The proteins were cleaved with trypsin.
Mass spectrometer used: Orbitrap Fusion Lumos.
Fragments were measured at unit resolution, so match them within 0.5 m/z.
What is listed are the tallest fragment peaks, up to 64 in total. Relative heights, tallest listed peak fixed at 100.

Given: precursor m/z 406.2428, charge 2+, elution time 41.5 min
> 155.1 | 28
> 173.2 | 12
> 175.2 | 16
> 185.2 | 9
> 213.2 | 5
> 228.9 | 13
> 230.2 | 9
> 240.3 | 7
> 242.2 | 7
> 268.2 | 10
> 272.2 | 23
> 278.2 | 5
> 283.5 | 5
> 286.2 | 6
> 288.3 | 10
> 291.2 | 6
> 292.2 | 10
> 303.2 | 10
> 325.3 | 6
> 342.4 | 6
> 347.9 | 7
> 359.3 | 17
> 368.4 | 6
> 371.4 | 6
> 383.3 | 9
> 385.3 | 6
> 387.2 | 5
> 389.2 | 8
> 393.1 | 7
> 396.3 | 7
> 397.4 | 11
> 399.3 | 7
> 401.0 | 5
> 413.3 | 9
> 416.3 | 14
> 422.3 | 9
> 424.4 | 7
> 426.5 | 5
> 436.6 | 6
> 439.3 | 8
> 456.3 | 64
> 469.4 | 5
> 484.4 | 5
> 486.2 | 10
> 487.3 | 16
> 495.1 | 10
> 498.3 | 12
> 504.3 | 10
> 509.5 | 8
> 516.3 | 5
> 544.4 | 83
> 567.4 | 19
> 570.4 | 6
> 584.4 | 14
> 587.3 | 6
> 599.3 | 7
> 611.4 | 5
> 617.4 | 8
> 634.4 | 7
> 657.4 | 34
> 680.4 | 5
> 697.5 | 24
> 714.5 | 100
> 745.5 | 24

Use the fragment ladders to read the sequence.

Converting the precursor at m/z 406.2428 (2+) to neutral mass gives 810.471 Da.

y series, read from the C-terminus, beginning at water plus a proton (19.018):
y1 175.2: +156.2 = R
y ion 303.2: +128.0 = a gap, perhaps K/Q, or A + G
y ion 416.3: +113.1 = L/I
y ion 487.3: +71.0 = A
y ion 544.4: +57.1 = G
y ion 657.4: +113.0 = L/I
y ion 714.5: +57.1 = G
Beyond the last y ion, up to the whole peptide (MH+): 97.0 = P

Reading from the N-terminal end, the b series starts at a proton (1.007):
b2 155.1: +154.1 = a gap, perhaps G + P
b3 268.2: +113.1 = L/I
b4 325.3: +57.1 = G
b5 396.3: +71.0 = A
b6 509.5: +113.2 = L/I
MH+ - H2O - last b ion: 284.0 = a gap, perhaps F + H, or H + M(+15.99), or K/Q + R

What the steps support is PGLGAL[128.0 Da]R; they leave the rest open. Any L could be I.

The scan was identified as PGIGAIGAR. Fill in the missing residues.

Gap 128.0 -> GA (128.059)
Calculated mass 810.471 Da; observed 810.471 Da.

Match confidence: confident
What each peak is: 155.1 is b2, 175.2 is y1, 240.3 is a3, 268.2 is b3, 286.2 is y3-NH3, 303.2 is y3, 325.3 is b4, 396.3 is b5, 397.4 is p-H2O++, 399.3 is y4-NH3, 416.3 is y4, 469.4 is y5-H2O, 487.3 is y5, 509.5 is b6, 544.4 is y6, 657.4 is y7, 697.5 is y8-NH3, 714.5 is y8